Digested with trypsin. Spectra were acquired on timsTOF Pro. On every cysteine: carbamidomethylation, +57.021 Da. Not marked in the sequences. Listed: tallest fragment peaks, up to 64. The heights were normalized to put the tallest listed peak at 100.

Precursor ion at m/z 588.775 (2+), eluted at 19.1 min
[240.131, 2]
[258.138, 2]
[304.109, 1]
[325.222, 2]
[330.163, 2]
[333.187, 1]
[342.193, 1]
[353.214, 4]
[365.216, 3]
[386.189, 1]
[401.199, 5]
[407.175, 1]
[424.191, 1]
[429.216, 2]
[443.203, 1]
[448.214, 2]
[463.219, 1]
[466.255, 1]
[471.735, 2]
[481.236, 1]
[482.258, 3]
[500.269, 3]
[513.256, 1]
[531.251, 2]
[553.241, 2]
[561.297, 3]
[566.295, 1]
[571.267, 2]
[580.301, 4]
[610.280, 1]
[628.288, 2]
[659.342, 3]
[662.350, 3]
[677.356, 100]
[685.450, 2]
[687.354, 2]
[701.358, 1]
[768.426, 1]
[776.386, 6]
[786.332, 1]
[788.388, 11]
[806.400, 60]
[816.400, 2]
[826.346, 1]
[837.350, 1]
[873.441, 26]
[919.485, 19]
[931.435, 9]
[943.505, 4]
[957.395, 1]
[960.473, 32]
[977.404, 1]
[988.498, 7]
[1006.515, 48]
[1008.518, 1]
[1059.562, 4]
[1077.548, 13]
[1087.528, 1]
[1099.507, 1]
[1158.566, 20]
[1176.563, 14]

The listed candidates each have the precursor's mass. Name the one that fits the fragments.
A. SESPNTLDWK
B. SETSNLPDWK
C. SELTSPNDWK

It's A: SESPNTLDWK.

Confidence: 99%
Assigned peaks:
- 960.47: y8
- 873.44: y7
- 776.39: y6
- 561.30: y4
- 662.35: y5
- 448.21: y3
- 471.74: y8-H2O++
- 333.19: y2
- 304.11: b3
- 826.35: b8-H2O
Likely also present: VASIEPGGTFAK [z=2] - y3 365.22, b5 500.27, y6 580.30, y7 677.36, y8 806.40, y9 919.49, y10 1006.52, y11 1077.55